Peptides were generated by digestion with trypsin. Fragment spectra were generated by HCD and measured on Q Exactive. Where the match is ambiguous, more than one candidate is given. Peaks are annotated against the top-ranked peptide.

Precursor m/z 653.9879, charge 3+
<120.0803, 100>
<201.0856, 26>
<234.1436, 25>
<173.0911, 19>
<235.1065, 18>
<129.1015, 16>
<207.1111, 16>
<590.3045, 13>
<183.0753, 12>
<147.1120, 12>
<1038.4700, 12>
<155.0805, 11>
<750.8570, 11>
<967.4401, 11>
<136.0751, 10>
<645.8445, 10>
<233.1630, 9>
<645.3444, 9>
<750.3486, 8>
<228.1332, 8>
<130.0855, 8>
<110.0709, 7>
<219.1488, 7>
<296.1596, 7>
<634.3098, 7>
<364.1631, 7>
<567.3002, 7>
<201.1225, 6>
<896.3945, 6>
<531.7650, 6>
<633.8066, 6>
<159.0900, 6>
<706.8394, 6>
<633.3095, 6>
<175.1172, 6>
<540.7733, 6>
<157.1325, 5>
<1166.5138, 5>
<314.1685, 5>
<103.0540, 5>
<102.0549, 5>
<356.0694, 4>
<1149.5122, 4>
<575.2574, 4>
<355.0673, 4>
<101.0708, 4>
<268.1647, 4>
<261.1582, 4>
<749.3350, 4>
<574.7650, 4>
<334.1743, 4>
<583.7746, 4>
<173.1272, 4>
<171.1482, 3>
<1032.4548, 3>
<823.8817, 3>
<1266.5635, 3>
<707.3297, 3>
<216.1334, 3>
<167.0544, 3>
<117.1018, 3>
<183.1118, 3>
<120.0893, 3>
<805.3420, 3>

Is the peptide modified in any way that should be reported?
No modifications to list.

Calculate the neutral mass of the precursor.
Taking the proton mass 1.00728 off the m/z and then multiplying by 3 gives 1958.942 Da.

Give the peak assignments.
101.0708 [immonium Q] | 102.0549 [a1] | 120.0803 [immonium F] | 129.1015 [y1-H2O] | 130.0855 [y1-NH3] | 147.1120 [y1] | 173.0911 [a2] | 183.0753 [b2-H2O] | 201.0856 [b2] | 207.1111 [int. FS-CO] | 216.1334 [y2-H2O] | 228.1332 [int. VQ] | 233.1630 [int. LF-CO] | 234.1436 [y2] | 235.1065 [int. FS] | 261.1582 [int. LF] | 296.1596 [b3-H2O] | 314.1685 [b3] | 334.1743 [int. SFV] | 574.7650 [y10-H2O²⁺] | 575.2574 [y10-NH3²⁺] | 583.7746 [y10²⁺] | 633.3095 [y11²⁺] | 633.8066 [y11²⁺ iso1] | 634.3098 [y5] | 706.8394 [y12²⁺] | 749.3350 [y6] | 750.3486 [y13²⁺] | 750.8570 [y13²⁺ iso1] | 823.8817 [y14²⁺] | 896.3945 [y7] | 967.4401 [y8] | 1038.4700 [y9] | 1149.5122 [y10-NH3] | 1166.5138 [y10]

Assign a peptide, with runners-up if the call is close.
EALFSFVQAAFDREDSK
Confidence: secure, 99%

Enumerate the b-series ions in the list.
b2 and b3.

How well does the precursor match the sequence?
The m/z calculates to 653.9864, so the error is +2.3 ppm.

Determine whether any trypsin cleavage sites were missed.
Total missed: 1 (after R13).